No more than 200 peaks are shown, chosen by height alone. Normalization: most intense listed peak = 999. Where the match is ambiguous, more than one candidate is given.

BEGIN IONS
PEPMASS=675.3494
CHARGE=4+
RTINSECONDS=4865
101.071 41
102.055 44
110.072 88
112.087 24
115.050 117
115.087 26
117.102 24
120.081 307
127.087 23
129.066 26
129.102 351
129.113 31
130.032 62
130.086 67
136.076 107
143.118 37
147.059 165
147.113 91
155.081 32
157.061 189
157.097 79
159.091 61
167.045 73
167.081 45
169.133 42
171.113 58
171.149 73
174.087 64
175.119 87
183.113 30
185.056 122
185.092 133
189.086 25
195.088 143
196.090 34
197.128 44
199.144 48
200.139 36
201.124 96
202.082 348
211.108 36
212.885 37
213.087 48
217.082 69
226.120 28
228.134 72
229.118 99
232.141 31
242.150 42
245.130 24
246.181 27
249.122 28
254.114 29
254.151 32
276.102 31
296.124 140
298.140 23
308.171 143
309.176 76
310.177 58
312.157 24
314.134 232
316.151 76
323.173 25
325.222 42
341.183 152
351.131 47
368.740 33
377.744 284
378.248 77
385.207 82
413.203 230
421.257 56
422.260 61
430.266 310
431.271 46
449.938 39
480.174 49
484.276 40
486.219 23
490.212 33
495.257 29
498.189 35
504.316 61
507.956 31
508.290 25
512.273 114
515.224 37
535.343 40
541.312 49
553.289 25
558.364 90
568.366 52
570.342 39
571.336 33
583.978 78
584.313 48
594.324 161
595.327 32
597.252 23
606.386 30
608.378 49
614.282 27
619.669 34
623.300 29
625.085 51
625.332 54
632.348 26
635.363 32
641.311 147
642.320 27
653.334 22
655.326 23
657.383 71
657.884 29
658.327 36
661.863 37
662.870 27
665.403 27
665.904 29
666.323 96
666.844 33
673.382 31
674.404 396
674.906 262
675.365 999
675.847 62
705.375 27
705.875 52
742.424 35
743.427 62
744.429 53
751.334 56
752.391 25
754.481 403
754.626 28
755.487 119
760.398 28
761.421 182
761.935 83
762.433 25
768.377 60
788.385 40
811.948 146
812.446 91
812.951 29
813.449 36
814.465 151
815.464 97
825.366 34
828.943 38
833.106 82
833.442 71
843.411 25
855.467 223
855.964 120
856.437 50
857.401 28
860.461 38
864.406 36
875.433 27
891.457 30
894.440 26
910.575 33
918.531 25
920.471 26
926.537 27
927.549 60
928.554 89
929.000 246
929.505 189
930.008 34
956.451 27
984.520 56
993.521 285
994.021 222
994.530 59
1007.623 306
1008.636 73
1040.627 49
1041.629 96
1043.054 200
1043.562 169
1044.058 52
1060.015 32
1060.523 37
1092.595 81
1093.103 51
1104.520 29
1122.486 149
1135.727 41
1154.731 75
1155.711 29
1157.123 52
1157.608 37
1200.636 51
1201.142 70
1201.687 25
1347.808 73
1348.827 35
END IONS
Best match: SNPSEVVEFSTC(pam)PDKPGVPVKPSVK 0.75
Measured neutral mass: 2697.368 Da
Annotated peaks: 754.48: y7, 129.10: y1-H2O, 202.08: b2, 430.27: y4, 120.08: Imm-F, 1007.62: y10, 993.52: y18(2+), 377.74: y7(2+), 929.00: y17(2+), 314.13: int PSE, 413.20: int PSEV, 855.47: y16(2+), 994.02: y18(2+) isotope, 1043.05: y19(2+), 929.51: y17(2+) isotope, 761.42: y14(2+), 1043.56: y19(2+) isotope, 594.32: int PDKPGV, 341.18: int PDK, 641.31: int PSEVVE, 811.95: y15(2+), 296.12: int PSE-H2O, 185.09: int PS, 185.06: b2-NH3, 855.96: y16(2+) isotope, 755.49: y7 isotope, 512.27: int PSEVV, 229.12: int EV, 201.12: int EV-CO, 147.11: y1, 812.45: y15(2+) isotope, 558.36: y5, 833.11: y23(3+), 1092.60: y20(2+), 157.10: int GV, 378.25: y7(2+) isotope, 316.15: int SEV, 171.15: int VV-CO, 1347.81: y13, 833.44: y23(3+) isotope, 1201.14: y22(2+) isotope, 217.08: int SE, 130.09: y1-NH3, 174.09: a2, 504.32: y10(2+), 994.53: y18(2+) 2nd isotope, 984.52: y18-H2O(2+), 625.33: y23(4+) isotope, 568.37: y11(2+), 1044.06: y19(2+) 2nd isotope, 1157.12: y21(2+), 625.09: y23(4+), 1093.10: y20(2+) isotope, 1200.64: y22(2+), 608.38: int PVKPSV, 213.09: int PD, 199.14: int VV, 431.27: y4 isotope, 167.08: int PS-H2O, 102.06: Imm-E, 197.13: int VP, 169.13: int VP-CO, 325.22: int PVK, 1135.73: y11, 449.94: y13(3+), 515.22: int C(pam)PDK, 211.11: int EV-H2O, 813.45: y15(2+) 3rd isotope, 498.19: b5-NH3, 825.37: b8-NH3, 619.67: y17(3+), 930.01: y17(2+) 2nd isotope, 368.74: y7-H2O(2+), 910.58: y9, 254.15: int PGV, 595.33: int PDKPGV isotope, 155.08: int PG, 276.10: int TC(pam), 507.96: y14(3+), 665.90: y13-H2O(2+) isotope, 495.26: int PDKPG, 812.95: y15(2+) 2nd isotope, 614.28: b6, 642.32: int PSEVVE isotope, 665.40: y13-H2O(2+), 246.18: y2, 508.29: y14(3+) isotope, 189.09: int ST, 298.14: int SEV-H2O, 127.09: int PG-CO, 597.25: b6-NH3

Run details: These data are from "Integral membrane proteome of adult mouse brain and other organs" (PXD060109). This one is from Mus musculus. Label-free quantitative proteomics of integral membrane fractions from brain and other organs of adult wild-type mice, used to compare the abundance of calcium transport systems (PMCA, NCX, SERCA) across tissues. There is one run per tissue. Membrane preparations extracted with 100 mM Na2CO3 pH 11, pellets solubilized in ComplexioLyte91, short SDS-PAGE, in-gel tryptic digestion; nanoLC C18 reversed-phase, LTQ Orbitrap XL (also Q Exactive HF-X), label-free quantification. Sample details: genotype: wild type; material: intestine; extract: integral membrane fraction (carbonate-extracted); time: adult. Protein digestion was performed with trypsin.